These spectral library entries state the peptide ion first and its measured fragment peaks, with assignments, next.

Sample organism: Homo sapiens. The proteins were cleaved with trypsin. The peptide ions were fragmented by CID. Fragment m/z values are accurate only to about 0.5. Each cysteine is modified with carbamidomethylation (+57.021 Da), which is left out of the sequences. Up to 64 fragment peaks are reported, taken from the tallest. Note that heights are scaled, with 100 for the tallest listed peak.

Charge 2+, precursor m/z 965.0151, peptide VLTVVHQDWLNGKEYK
301.2	13	?
372.3	14	?
585.4	10	?
692.5	10	?
709.7	18	?
738.5	13	y6
739.4	13	?
749.6	10	a7
759.5	18	b7-H2O
777.5	11	b7
793.2	11	?
802.2	11	?
808.8	11	?
810.9	19	?
827.5	30	?
852.4	13	?
859.4	19	?
860.0	15	?
870.4	9	?
879.0	32	?
892.6	55	b8
893.5	34	b8 M+1
901.6	25	?
927.7	9	?
928.6	30	?
947.8	16	?
948.4	22	?
954.2	10	?
956.8	59	?
957.6	18	?
985.6	10	?
1035.2	27	?
1037.6	22	y8
1038.6	41	?
1039.6	17	?
1040.6	27	?
1041.6	12	?
1079.6	12	?
1080.6	11	?
1100.2	11	?
1139.6	18	?
1153.6	20	?
1156.3	20	?
1191.6	11	b10
1192.7	16	?
1198.6	11	?
1254.0	10	?
1254.7	14	?
1262.8	56	?
1263.6	20	?
1264.6	11	?
1280.8	13	y10
1281.7	24	?
1289.4	19	?
1290.4	17	?
1298.4	100	?
1299.2	20	?
1306.8	12	?
1311.8	11	?
1417.7	14	y11
1418.8	49	?
1419.8	24	?
1491.9	13	?
1517.9	11	?
Certainty: confident, 99%